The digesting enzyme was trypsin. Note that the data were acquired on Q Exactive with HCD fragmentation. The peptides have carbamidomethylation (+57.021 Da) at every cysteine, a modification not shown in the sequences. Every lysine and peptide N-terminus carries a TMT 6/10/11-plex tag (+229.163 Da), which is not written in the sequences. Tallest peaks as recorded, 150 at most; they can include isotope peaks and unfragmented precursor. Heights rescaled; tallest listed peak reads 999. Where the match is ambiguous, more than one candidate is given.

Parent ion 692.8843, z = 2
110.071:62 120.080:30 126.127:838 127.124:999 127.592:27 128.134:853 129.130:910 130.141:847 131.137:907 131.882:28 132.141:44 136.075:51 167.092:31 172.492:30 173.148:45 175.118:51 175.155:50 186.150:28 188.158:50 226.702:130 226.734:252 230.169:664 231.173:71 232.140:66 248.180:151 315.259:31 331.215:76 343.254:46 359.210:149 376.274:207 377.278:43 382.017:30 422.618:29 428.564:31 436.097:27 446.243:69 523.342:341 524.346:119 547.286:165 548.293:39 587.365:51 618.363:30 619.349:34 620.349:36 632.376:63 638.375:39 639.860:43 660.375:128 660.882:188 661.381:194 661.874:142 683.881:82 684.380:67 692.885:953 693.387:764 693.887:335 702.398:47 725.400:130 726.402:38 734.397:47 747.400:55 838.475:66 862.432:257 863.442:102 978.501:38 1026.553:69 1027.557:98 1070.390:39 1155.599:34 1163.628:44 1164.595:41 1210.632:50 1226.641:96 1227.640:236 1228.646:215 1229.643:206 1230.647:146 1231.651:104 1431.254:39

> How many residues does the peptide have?
It contains 8 residues.

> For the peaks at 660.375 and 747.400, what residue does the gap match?
The observed gap, 87.025, agrees with the residue mass of serine (S), 87.032.

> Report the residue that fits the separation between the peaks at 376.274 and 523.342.
It works out to 147.068, which fits phenylalanine (F) (residue mass 147.068).

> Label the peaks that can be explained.
tag reporter at 127.124; precursor^2 at 692.885; tag reporter at 129.130; tag reporter at 131.137; tag reporter at 128.134; tag reporter at 130.141; tag reporter at 126.127; precursor^2+i at 693.387; whole tag at 230.169; y2 at 523.342; precursor^2+2i at 693.887; b6 at 862.432; y1 at 376.274; b3 at 547.286; b1 at 359.210; y4 at 725.400; b4 at 660.375; y2+i at 524.346; b6+i at 863.442; precursor-H2O^2 at 683.881; a1 at 331.215; whole tag+i at 231.173; b2 at 446.243; y7 at 1026.553; precursor-H2O^2+i at 684.380; y5 at 838.475; a4 at 632.376; b5 at 747.400; tag reporter+i at 132.141; y1+i at 377.278; y3 at 638.375; b3+i at 548.293; y4+i at 726.402; y3-H2O at 620.349; imm. F at 120.080

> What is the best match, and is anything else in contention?
ESTISDFK
Conf.: 99%

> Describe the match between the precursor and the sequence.
The expected m/z is 692.8898, making the error -8.0 ppm.